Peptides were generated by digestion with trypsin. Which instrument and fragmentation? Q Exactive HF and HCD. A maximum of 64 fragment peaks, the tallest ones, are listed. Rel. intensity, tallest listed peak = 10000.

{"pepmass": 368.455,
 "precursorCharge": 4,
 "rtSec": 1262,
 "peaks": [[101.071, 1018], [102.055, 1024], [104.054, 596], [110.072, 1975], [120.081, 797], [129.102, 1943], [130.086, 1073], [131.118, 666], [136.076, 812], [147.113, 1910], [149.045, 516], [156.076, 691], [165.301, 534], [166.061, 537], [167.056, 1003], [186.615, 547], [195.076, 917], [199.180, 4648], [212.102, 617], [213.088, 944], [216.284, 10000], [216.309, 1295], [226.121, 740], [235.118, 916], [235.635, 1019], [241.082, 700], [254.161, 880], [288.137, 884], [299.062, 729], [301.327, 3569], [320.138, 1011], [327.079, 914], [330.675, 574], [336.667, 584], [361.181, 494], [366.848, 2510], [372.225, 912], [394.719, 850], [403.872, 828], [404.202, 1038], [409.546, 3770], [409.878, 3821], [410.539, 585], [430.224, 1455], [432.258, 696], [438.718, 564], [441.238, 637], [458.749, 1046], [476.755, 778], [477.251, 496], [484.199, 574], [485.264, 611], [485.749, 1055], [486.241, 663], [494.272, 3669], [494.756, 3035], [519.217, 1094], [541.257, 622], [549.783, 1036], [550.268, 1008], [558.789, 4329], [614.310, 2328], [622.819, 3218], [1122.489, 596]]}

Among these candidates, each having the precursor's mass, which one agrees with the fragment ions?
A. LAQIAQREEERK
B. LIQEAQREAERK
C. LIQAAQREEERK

Chosen: B (LIQEAQREAERK). Ion types: b and y; matched: 2 for A, 7 for B and 4 for C.

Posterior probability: 0.99
Peaks accounted for: 101.071 immonium Q; 102.055 immonium E; 129.102 y1-H2O; 130.086 y1-NH3; 147.113 y1; 199.180 a2; 394.719 y6²⁺; 432.258 y3; 458.749 y7²⁺; 485.264 y8-H2O²⁺; 485.749 y8-NH3²⁺; 494.272 y8²⁺; 549.783 y9-H2O²⁺; 550.268 y9-NH3²⁺; 558.789 y9²⁺; 614.310 y10-NH3²⁺; 622.819 y10²⁺